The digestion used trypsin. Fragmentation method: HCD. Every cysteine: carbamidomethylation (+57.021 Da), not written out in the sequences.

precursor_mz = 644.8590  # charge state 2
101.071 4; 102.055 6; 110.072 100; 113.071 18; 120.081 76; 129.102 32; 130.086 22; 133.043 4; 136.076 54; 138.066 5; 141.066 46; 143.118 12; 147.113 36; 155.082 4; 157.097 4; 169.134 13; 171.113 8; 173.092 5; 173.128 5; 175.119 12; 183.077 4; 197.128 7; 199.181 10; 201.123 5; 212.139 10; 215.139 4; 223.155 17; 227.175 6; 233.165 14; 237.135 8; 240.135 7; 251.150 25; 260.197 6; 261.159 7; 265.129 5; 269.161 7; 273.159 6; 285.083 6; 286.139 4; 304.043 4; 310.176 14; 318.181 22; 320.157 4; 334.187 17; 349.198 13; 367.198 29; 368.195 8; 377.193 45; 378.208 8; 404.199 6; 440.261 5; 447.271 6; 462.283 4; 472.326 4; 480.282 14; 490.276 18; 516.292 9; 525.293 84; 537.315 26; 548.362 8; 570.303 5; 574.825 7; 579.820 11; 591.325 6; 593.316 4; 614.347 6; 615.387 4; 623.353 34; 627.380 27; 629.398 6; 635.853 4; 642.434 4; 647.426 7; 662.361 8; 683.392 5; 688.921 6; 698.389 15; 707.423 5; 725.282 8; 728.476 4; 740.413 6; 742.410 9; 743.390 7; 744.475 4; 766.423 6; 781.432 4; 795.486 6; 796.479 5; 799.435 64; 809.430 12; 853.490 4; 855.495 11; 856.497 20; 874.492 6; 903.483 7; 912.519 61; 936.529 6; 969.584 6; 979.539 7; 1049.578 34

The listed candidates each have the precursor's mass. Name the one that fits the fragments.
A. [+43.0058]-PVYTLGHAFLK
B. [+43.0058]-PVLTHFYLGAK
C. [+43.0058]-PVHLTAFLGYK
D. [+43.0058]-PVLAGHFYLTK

C, that is, [+43.0058]-PVHLTAFLGYK. In terms of matched b and y ions, the counts are 7 for A, 8 for B, 18 for C and 6 for D.

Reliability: almost certain
Interpreted peaks: 110.072 -> immonium H; 525.293 -> y9^2; 120.081 -> immonium F; 799.435 -> y7; 912.519 -> y8; 136.076 -> immonium Y; 141.066 -> b1; 377.193 -> b3; 147.113 -> y1; 1049.578 -> y9; 129.102 -> y1-H2O; 367.198 -> y3; 251.150 -> int(HL); 318.181 -> int(FLG); 130.086 -> y1-NH3; 113.071 -> a1; 490.276 -> b4; 223.155 -> int(HL-CO); 698.389 -> y6; 233.165 -> int(FL-CO); 480.282 -> y4; 310.176 -> y2; 349.198 -> a3; 143.118 -> int(LG-CO); 809.430 -> b7; 212.139 -> a2; 516.292 -> y9-H2O^2; 171.113 -> int(LG); 662.361 -> b6; 237.135 -> int(VH); 197.128 -> int(LT-H2O); 574.825 -> y10^2; 261.159 -> int(FL); 979.539 -> b9; 240.135 -> b2; 591.325 -> b5; 173.092 -> int(TA); 635.853 -> precursor-H2O^2; 781.432 -> y7-H2O; 215.139 -> int(LT); 155.082 -> int(TA-H2O); 462.283 -> a4